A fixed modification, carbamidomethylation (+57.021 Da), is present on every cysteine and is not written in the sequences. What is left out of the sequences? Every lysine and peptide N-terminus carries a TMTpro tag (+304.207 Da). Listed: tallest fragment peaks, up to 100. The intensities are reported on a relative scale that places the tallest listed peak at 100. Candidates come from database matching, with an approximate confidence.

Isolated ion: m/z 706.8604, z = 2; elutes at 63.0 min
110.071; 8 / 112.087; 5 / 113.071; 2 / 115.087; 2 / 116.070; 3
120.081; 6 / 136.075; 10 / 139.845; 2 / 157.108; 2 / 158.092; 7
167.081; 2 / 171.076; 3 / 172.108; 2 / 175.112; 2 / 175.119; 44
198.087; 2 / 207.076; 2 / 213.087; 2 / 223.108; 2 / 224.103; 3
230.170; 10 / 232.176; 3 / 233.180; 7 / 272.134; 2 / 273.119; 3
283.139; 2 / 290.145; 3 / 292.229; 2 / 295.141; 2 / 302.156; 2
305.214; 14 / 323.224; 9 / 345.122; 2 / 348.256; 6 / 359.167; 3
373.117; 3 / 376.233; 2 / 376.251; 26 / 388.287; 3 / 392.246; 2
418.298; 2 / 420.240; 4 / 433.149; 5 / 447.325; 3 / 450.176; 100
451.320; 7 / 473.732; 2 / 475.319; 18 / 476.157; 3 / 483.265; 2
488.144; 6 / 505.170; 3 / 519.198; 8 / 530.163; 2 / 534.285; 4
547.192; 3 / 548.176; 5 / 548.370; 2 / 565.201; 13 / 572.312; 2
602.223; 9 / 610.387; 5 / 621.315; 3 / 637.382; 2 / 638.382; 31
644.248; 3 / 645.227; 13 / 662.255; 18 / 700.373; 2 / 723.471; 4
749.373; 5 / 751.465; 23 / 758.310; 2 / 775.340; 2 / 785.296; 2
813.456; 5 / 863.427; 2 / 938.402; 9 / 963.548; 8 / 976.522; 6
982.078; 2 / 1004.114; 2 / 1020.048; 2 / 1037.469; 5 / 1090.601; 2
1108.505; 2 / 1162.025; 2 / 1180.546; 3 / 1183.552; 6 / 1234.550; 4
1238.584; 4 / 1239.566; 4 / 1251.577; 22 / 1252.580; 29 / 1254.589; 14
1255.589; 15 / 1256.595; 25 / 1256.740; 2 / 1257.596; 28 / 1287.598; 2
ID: AVYLPN[Deamidated]CDR
Reliability: 99%
Calculated mass: 1411.7090 Da; Share of listed intensity explained: 55%; Bonds covered: 8 of 8; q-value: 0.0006; Order not fixed by the main ion series: none
Fragment ions:
- 112.087: immonium R-NH3
- 136.075: immonium Y
- 157.108: y1-H2O
- 158.092: y1-NH3
- 175.119: y1
- 213.087: internal-PN[Deamidated]
- 272.134: y2-H2O
- 273.119: y2-NH3
- 290.145: y2
- 305.214: whole tag
- 348.256: a1
- 373.117: internal-PN[Deamidated]C
- 376.251: b1
- 433.149: y3-NH3
- 447.325: a2
- 450.176: y3
- 475.319: b2
- 488.144: internal-PN[Deamidated]CD
- 547.192: y4-H2O
- 548.176: y4-NH3
- 565.201: y4
- 610.387: a3
- 638.382: b3
- 644.248: y5-H2O
- 645.227: y5-NH3
- 662.255: y5
- 723.471: a4
- 751.465: b4
- 758.310: y6-NH3
- 775.340: y6
- 938.402: y7
- 963.548: b6
- 1037.469: y8

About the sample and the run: The sample material stems from Homo sapiens. The protease used was trypsin. Tandem mass spectra were obtained on Orbitrap Exploris 480 by means of HCD fragmentation.